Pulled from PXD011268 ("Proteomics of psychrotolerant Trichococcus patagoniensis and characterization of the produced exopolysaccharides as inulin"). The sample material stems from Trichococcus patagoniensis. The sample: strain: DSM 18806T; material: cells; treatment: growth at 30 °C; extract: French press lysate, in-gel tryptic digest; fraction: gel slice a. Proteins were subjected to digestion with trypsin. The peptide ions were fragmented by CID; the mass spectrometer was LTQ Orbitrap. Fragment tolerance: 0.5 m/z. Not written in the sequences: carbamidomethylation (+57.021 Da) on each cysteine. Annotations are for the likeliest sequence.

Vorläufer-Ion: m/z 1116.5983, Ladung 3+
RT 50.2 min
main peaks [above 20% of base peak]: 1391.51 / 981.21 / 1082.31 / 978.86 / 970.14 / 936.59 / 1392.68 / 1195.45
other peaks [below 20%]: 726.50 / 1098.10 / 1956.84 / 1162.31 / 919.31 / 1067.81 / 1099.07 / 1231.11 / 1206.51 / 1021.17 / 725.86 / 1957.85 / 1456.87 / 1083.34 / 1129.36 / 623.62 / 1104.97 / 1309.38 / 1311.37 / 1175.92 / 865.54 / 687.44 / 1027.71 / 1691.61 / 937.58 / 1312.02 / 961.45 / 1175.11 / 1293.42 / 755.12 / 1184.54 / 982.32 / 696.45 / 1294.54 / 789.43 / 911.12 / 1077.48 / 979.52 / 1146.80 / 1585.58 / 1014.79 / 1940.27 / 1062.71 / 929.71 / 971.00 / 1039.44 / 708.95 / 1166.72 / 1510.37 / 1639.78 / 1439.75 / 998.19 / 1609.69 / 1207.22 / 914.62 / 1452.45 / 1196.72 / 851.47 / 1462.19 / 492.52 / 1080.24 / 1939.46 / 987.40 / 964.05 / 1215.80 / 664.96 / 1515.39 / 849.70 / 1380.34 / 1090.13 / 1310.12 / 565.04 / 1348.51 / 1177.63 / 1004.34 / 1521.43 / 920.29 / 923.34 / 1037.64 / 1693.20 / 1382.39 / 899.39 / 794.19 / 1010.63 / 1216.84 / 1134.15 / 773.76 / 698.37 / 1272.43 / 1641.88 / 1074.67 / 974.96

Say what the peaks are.
y7 = 755.12, y9 +PE = 981.21, y10 +T = 1082.31, y11 +I = 1195.45, y13 +PV = 1391.51, y15^2+ +GE = 789.43, y16 +N = 1691.61, y22^2+ = 1206.51, y24^2+ +PL = 1311.37, b6 = 726.50, b12 = 1456.87, b17 = 1956.84, b17^2+ = 978.86, b8-NH3 = 919.31, b10-NH3 = 1129.36, b14-NH3 = 1639.78, b17-H2O^2+ = 970.14, b8-NH3 iso1 = 920.29, y9 iso1 = 982.32, y10 iso1 = 1083.34, y13 iso1 = 1392.68, b17 iso1 = 1957.85

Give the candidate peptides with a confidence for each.
QRVWGVPLPIFYAENGEPVITPETIDHAAK [very high, 99%]

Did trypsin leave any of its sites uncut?
1, on the C-terminal side of R2.